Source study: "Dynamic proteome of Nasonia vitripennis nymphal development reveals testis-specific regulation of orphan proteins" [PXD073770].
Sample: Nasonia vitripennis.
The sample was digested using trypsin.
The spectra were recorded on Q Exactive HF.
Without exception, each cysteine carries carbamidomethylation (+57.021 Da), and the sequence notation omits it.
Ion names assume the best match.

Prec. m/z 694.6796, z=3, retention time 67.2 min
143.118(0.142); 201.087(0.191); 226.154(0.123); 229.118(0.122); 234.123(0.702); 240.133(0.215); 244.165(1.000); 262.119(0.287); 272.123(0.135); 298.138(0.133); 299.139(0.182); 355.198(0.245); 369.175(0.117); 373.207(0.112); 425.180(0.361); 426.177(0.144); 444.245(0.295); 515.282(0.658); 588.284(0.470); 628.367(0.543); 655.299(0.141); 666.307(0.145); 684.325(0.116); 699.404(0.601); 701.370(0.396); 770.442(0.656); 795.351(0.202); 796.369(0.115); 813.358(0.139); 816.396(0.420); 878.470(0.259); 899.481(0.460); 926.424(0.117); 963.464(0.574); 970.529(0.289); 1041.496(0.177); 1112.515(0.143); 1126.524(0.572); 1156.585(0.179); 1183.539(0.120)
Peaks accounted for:
201.087: AE internal
226.154: y(2)-H2O
229.118: LD internal
240.133: b(2)-H2O
244.165: y(2)
272.123: AAE internal
298.138: EPA internal
355.198: y(3)-H2O
369.175: b(3)-H2O
373.207: y(3)
444.245: y(4)
515.282: y(5)
628.367: y(6)
666.307: b(6)-H2O
684.325: b(6)
699.404: y(7)
770.442: y(8)
795.351: b(7)-H2O
813.358: b(7)
899.481: y(9)
970.529: y(10)
1112.515: b(10)
1156.585: y(12)
1183.539: b(11)
Putative peptide: EKEPAEELDAAEAALAAEPK (0.99)
PTMs: none
Chemical formula: C89H144N22O35
Theoretical neutral mass: 2081.0164 Da
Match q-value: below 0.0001
Protein match: Elongation factor 1-gamma (103316711, A0A7M7H607)
Position in protein: 246-265
Species: Nasonia vitripennis